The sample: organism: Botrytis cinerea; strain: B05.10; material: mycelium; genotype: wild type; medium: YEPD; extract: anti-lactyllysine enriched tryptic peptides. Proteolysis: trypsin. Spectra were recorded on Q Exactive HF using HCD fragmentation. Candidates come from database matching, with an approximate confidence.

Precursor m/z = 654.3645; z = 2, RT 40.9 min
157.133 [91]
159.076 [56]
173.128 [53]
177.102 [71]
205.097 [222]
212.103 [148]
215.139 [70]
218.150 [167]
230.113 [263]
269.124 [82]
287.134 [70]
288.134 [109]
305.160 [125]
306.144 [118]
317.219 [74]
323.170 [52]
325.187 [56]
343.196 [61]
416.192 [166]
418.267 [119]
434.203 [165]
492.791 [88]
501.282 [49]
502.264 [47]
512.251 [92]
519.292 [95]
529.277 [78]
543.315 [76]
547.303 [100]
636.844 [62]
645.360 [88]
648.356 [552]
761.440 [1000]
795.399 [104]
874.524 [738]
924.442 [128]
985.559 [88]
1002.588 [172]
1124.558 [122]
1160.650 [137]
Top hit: FGTQIITETVAK (confident, 99%)
Monoisotopic mass: 1306.7133 Da | Precursor mass error: +0.9 ppm | Neutral mass: 1306.714 Da | Residues whose order the peaks leave open: A11-K12
Assignments:
GT internal	159.08
a2	177.10
b2	205.10
TQ-H2O internal	212.10
IT internal	215.14
y2	218.15
TQ internal	230.11
GTQ-H2O internal	269.12
GTQ internal	287.13
b3-H2O	288.13
b3	306.14
y3	317.22
TQI-H2O internal	325.19
TQI internal	343.20
b4-H2O	416.19
y4	418.27
b4	434.20
y9-H2O(2+)	492.79
b5-H2O	529.28
y10-H2O(2+)	543.32
y5	547.30
precursor-H2O(2+)	645.36
y6	648.36
y7	761.44
y8	874.52
y9-NH3	985.56
y9	1002.59
y11	1160.65